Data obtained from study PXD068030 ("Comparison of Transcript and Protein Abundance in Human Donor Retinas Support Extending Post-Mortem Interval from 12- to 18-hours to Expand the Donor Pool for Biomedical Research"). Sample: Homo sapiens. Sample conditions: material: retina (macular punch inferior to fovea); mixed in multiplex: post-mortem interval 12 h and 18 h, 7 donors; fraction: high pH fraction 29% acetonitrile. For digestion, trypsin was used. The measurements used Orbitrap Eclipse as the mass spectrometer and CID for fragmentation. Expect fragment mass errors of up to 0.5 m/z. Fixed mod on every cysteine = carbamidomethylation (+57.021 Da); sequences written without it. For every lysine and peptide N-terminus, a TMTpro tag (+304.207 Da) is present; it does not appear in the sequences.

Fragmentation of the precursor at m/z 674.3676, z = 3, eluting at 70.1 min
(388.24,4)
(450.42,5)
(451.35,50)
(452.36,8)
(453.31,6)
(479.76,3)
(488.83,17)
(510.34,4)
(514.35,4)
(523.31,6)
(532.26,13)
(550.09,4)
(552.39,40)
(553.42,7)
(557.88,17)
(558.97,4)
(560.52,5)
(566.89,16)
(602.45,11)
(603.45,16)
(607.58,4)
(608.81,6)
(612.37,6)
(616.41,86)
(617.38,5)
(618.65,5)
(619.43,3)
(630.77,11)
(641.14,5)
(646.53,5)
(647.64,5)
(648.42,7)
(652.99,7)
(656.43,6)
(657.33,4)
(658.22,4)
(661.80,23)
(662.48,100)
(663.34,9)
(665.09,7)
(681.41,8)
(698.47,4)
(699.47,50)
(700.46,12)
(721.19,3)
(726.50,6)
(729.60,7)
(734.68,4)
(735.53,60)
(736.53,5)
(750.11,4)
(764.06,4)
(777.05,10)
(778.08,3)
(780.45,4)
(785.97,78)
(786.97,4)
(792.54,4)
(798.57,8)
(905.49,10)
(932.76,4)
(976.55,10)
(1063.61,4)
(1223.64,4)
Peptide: EDVSGIASCVFTK
Conf.: near certain, 99%
PTMs: only the fixed ones
Theoretical neutral mass: 2020.0796 Da
Bond coverage: 9 of 12
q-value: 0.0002
Protein match: LLGL scribble cell polarity complex component 2 (LLGL2, Q6P1M3)
Neutral mass: 2020.081 Da
What each peak is: y1 at 451.35, y1+i at 452.36, b7(2+) at 488.83, b8(2+) or b2-NH3 at 532.26, y2 at 552.39, y2+i at 553.42, b9-H2O(2+) at 603.45, b9(2+) at 612.37, b3 at 648.42, b10(2+) at 661.80, y3-H2O at 681.41, y3 at 699.47, y3+i at 700.46, b11(2+) at 735.53, b12-H2O(2+) at 777.05, b12(2+) at 785.97, b5 at 792.54, y4 at 798.57, b6 at 905.49, b7 at 976.55, b8 at 1063.61, b9 at 1223.64